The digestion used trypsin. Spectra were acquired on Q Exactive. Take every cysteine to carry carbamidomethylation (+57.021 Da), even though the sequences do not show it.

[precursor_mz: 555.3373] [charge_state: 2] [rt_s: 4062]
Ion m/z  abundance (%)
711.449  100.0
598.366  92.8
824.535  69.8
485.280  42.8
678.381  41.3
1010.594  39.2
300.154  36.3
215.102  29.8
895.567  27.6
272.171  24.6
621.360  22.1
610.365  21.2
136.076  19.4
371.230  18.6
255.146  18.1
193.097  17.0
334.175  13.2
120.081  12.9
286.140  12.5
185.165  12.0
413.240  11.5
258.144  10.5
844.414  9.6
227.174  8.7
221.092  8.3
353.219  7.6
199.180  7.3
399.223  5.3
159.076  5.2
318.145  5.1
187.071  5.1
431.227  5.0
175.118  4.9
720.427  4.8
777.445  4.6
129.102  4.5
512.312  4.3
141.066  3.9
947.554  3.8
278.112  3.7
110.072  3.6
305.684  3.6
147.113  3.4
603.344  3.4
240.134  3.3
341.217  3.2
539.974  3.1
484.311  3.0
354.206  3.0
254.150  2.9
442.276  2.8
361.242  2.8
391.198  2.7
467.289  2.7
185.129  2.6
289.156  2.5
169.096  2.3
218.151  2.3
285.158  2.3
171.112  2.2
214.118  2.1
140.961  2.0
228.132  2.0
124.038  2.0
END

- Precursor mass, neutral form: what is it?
  Multiplying (m/z − 1.00728) by 2 gives a neutral mass of 1108.660 Da.

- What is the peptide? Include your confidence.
  VN[Deamidated]ALLINVPR, probability 99%

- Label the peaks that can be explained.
  159.076: int N[Deamidated]A-CO
175.118: y1
185.129: int AL
187.071: int N[Deamidated]A
199.180: int LL-CO
214.118: int NV
215.102: b2
227.174: int LL
228.132: int IN
255.146: y2-NH3
258.144: a3
272.171: y2
286.140: b3
300.154: int N[Deamidated]AL
341.217: int LIN
371.230: a4
399.223: b4
413.240: int N[Deamidated]ALL
484.311: a5
485.280: y4
512.312: b5
598.366: y5
711.449: y6
824.535: y7
895.567: y8
1010.594: y9

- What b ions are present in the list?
  b2, b3, b4 and b5.